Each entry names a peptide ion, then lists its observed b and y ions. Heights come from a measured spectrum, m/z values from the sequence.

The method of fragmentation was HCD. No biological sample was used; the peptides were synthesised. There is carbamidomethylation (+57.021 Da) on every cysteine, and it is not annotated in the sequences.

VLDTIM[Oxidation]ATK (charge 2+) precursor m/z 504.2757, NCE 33
147.113	281	y(1)
213.160	487	b(2)
248.160	157	y(2)
319.198	190	y(3)
466.233	200	y(4)
680.365	209	y(6)
795.392	999	y(7)
908.476	263	y(8)

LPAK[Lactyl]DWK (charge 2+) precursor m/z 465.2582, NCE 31
147.113	311	y(1)
211.144	93	b(2)
282.181	25	b(3)
324.671	3	y(4)(2+)
333.192	587	y(2)
360.190	16	y(5)(2+)
392.205	8	b(6)(2+)
408.716	999	y(6)(2+)
448.219	143	y(3)
482.297	20	b(4)
597.324	209	b(5)
648.335	92	y(4)
719.372	389	y(5)
783.404	13	b(6)
816.425	500	y(6)

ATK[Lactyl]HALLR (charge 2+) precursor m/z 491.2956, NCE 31
173.092	999	b(2)
175.119	268	y(1)
288.203	86	y(2)
305.195	108	y(5)(2+)
373.208	161	b(3)
401.287	48	y(3)
405.253	145	y(6)(2+)
455.777	87	y(7)(2+)
472.324	157	y(4)
581.304	30	b(5)
609.383	336	y(5)
694.388	44	b(6)
807.472	15	b(7)
809.499	80	y(6)

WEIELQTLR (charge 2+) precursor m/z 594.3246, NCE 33
175.119	644	y(1)
288.203	73	y(2)
316.129	517	b(2)
429.213	69	b(3)
517.309	260	y(4)
630.393	422	y(5)
759.436	702	y(6)
872.520	999	y(7)
1001.563	590	y(8)

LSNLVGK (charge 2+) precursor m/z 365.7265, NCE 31
147.113	149	y(1)
201.123	999	b(2)
204.134	172	y(2)
265.668	1	y(5)(2+)
303.203	115	y(3)
309.184	9	y(6)(2+)
315.166	140	b(3)
416.287	52	y(4)
428.250	15	b(4)
527.319	2	b(5)
530.330	219	y(5)
584.340	6	b(6)
617.362	522	y(6)

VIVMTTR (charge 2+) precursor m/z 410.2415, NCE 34
175.119	398	y(1)
213.160	218	b(2)
276.167	29	y(2)
312.228	12	b(3)
377.214	132	y(3)
508.255	350	y(4)
607.323	999	y(5)
720.407	119	y(6)

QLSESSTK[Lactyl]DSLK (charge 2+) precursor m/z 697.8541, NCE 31
147.113	833	y(1)
242.150	480	b(2)
260.197	660	y(2)
329.182	105	b(3)
347.229	241	y(3)
382.213	24	y(6)(2+)
425.729	14	y(7)(2+)
458.225	20	b(4)
462.256	347	y(4)
469.245	24	y(8)(2+)
545.257	16	b(5)
662.372	285	y(5)
763.420	282	y(6)
850.452	488	y(7)
937.484	856	y(8)
1066.526	254	y(9)
1153.558	999	y(10)
1248.595	22	b(11)
1266.642	57	y(11)

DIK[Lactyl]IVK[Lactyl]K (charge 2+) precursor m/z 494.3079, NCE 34
147.113	231	y(1)
229.118	168	b(2)
347.229	971	y(2)
380.252	219	y(5)(2+)
429.234	349	b(3)
436.794	36	y(6)(2+)
446.297	800	y(3)
542.318	38	b(4)
559.381	762	y(4)
641.387	10	b(5)
759.497	999	y(5)
872.582	10	y(6)

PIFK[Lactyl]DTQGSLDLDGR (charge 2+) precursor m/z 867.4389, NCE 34
175.119	312	y(1)
211.144	927	b(2)
232.140	970	y(2)
347.167	157	y(3)
358.213	342	b(3)
460.251	422	y(4)
558.329	148	b(4)
575.278	162	y(5)
673.356	181	b(5)
688.362	86	y(6)
775.394	298	y(7)
832.416	505	y(8)
960.474	264	y(9)
1061.522	877	y(10)
1176.549	999	y(11)
1376.665	533	y(12)
1523.734	598	y(13)

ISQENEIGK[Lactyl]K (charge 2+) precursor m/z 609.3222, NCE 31
147.113	618	y(1)
201.123	343	b(2)
329.182	139	b(3)
347.229	200	y(2)
380.714	12	y(6)(2+)
404.250	999	y(3)
445.235	58	y(7)(2+)
458.225	94	b(4)
509.264	160	y(8)(2+)
517.334	498	y(4)
552.780	94	y(9)(2+)
572.267	10	b(5)
646.377	250	y(5)
701.310	61	b(6)
760.420	568	y(6)
814.394	18	b(7)
889.463	806	y(7)
1017.521	323	y(8)
1071.532	22	b(9)
1104.553	891	y(9)

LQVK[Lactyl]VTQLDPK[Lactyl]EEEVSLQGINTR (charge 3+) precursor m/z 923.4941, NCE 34
175.119	360	y(1)
242.150	270	b(2)
276.167	75	y(2)
341.218	166	b(3)
390.210	232	y(3)
503.294	64	y(4)
541.334	261	b(4)
560.315	540	y(5)
640.403	166	b(5)
688.374	496	y(6)
741.451	72	b(6)
801.458	240	y(7)
836.431	167	y(14)(2+)
869.509	59	b(7)
888.490	999	y(8)
982.593	146	b(8)
987.558	351	y(9)
1097.620	169	b(9)
1116.601	283	y(10)
1245.643	355	y(11)
1374.686	215	y(12)
1671.855	77	y(14)